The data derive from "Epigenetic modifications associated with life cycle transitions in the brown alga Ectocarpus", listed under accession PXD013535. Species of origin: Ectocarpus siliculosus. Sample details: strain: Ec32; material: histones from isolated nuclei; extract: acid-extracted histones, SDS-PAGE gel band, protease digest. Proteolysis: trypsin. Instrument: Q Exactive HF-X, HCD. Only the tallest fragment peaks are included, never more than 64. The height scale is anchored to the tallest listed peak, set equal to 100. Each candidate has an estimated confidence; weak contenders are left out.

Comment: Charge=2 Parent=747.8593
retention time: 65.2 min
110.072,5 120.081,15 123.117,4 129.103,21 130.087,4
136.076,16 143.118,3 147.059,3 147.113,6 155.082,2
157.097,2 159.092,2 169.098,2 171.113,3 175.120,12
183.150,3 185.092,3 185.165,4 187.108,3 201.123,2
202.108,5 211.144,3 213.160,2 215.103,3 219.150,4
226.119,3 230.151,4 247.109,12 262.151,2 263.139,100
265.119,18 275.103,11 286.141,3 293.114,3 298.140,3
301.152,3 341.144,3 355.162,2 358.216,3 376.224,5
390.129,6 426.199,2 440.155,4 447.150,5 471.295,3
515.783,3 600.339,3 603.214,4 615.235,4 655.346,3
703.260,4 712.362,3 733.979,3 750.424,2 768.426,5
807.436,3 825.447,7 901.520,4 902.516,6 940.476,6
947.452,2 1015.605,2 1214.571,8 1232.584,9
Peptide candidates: {"EYDGPAEQTKLPF": "70%"}
Observed mass: 1493.704 Da
Identified fragments:
m/z 263.14: y2
m/z 265.12: a2
m/z 136.08: imm Y
m/z 120.08: imm F
m/z 275.10: b2-H2O
m/z 1232.58: b11
m/z 1214.57: b11-H2O
m/z 390.13: b3-H2O
m/z 447.15: b4-H2O
m/z 376.22: y3
m/z 230.15: int. TK
m/z 471.30: int. QTKL
m/z 298.14: int. PAE
m/z 655.35: int. PAEQTK
m/z 226.12: int. GPA
m/z 293.11: b2
m/z 358.22: y3-H2O
m/z 183.15: int. LP-CO
m/z 515.78: y9++
m/z 341.14: int. DGPA
m/z 211.14: int. LP
m/z 426.20: int. PAEQ
m/z 155.08: int. GP
m/z 169.10: int. PA
m/z 355.16: int. GPAE